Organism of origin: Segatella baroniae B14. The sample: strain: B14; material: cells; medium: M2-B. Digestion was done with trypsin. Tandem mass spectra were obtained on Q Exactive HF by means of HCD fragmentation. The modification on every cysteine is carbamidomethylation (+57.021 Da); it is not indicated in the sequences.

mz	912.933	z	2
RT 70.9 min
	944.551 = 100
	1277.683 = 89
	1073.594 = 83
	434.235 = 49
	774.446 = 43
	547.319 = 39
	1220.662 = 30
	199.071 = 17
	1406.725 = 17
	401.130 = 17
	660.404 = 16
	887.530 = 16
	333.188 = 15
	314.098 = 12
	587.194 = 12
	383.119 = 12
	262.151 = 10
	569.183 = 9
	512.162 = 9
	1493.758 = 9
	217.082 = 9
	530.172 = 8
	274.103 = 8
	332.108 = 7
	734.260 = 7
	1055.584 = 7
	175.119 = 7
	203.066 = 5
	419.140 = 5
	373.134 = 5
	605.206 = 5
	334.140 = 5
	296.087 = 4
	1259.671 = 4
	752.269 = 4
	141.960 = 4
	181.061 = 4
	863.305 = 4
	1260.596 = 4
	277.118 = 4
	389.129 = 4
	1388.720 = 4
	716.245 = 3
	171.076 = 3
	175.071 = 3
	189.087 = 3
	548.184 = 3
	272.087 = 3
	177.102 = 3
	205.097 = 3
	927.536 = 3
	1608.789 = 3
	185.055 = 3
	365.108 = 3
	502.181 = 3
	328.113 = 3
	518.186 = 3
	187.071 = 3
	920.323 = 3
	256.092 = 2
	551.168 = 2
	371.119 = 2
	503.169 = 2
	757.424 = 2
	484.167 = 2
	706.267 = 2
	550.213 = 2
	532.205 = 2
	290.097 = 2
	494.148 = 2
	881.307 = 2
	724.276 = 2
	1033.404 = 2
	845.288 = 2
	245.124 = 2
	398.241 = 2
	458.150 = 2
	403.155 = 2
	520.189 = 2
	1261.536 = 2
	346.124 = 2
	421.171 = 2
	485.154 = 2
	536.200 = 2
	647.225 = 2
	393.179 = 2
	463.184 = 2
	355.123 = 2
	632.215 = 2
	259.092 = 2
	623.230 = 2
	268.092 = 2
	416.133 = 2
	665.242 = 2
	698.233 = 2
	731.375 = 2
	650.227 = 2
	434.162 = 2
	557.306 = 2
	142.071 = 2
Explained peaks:
175.119: y1 +R
262.151: y2 +S
333.188: y3 +A
434.235: y4 +T
547.319: y5 +I
660.404: y6 +I
774.446: y7 +N
887.530: y8 +L
944.551: y9 +G
1073.594: y10 +E
1220.662: y11 +F
1277.683: y12 +G
1406.725: y13 +E
1493.758: y14 +S
1608.789: y15 +D
217.082: b2 +ES
332.108: b3 +D
419.140: b4 +S
548.184: b5 +E
605.206: b6 +G
752.269: b7 +F
881.307: b8 +E
245.124: y2-NH3
757.424: y7-NH3
1055.584: y10-H2O
1259.671: y12-H2O
1388.720: y13-H2O
199.071: b2-H2O
314.098: b3-H2O
401.130: b4-H2O
530.172: b5-H2O
587.194: b6-H2O
734.260: b7-H2O
863.305: b8-H2O
920.323: b9-H2O
1033.404: b10-H2O
189.087: a2
520.189: a5
724.276: a7
175.071: internal SD-CO
177.102: internal GF-CO
185.055: internal SD-H2O
187.071: internal EG
203.066: internal SD
205.097: internal GF
256.092: internal SEG-H2O
272.087: internal SDS-H2O
274.103: internal SEG
277.118: internal FE
290.097: internal SDS
334.140: internal EGF
389.129: internal DSEG
398.241: internal GLNI
421.171: internal SEGF
463.184: internal EGFE
Candidate: ESDSEGFEGLNIITASR
Match confidence: high, 99%
Calculated mass: 1823.8537 Da; Backbone bonds with an ion: 15 of 16; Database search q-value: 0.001; Precursor neutral mass: 1823.851 Da; Order taken from the database: E1-S2